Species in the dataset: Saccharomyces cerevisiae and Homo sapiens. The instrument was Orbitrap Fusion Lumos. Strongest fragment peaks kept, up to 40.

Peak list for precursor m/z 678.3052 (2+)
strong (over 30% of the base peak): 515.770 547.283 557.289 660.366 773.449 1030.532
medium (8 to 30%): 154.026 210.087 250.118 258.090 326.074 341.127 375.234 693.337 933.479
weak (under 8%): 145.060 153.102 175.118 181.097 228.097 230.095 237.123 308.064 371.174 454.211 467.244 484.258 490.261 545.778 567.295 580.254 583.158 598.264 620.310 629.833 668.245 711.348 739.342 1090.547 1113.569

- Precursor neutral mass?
  1354.596 Da = 2 × (m/z − 1.00728).

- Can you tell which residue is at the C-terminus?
  Arginine (R)

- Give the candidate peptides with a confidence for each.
  1) GST[Phospho]PC[Carbamidomethyl]LIGDSIR (secure, 98%)

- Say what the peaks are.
  175.118 -> y1, 375.234 -> y3, 490.261 -> y4, 547.283 -> y5, 660.366 -> y6, 773.449 -> y7, 933.479 -> y8, 467.244 -> y8^2, 1030.532 -> y9, 515.770 -> y9^2, 145.060 -> b2, 326.074 -> b3, 583.158 -> b5, 1113.569 -> y10-98, 557.289 -> y10-98^2, 228.097 -> b3-98, 308.064 -> b3-18, 598.264 -> b6-98, 711.348 -> b7-98, 230.095 -> internal PC[Carbamidomethyl]-28, 258.090 -> internal PC[Carbamidomethyl], 371.174 -> internal PC[Carbamidomethyl]L, 484.258 -> internal PC[Carbamidomethyl]LI